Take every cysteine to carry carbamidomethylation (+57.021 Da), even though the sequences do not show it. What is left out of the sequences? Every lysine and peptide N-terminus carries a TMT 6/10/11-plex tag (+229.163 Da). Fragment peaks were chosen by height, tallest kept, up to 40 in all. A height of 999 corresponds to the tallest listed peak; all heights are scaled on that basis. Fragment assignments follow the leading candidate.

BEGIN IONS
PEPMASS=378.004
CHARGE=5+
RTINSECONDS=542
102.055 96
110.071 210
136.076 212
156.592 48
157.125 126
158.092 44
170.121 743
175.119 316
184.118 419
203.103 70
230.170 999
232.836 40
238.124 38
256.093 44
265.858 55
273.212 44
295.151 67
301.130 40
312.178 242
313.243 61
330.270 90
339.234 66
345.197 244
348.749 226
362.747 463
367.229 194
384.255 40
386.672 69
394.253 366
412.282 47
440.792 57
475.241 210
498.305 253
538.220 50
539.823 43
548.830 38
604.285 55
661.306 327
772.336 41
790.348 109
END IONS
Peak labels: immonium E = 102.055; immonium H = 110.071; immonium Y = 136.076; y2^2 = 156.592; y1-NH3 = 158.092; y1 = 175.119; b1^2 = 184.118; whole tag = 230.170; y3^2 = 238.124; y2-NH3 = 295.151; int YH = 301.130; y2 = 312.178; a1 = 339.234; b2^2 = 362.747; b1 = 367.229; y6-H2O^2 = 386.672; b3^2 = 412.282; b4^2 = 440.792; y3 = 475.241; b5^2 = 498.305; b6-H2O^2 = 539.823; b6^2 = 548.830; y4 = 604.285; y5 = 661.306; y6-H2O = 772.336; y6 = 790.348
Proposed sequence: HKVGDTEGEYHR
ID confidence: 0.99
PTMs: only the fixed ones; Monoisotopic mass: 1884.9848 Da; Bonds covered: 11 of 11; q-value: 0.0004; Protein's organism: Homo sapiens; Neutral mass: 1884.984 Da

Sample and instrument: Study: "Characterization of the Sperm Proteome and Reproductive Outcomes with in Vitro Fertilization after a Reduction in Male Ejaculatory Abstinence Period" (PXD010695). Organism: Homo sapiens. Experimental condition: material: sperm from semen; clinical group: normal. Digest: trypsin. Acquired on Orbitrap Fusion with HCD.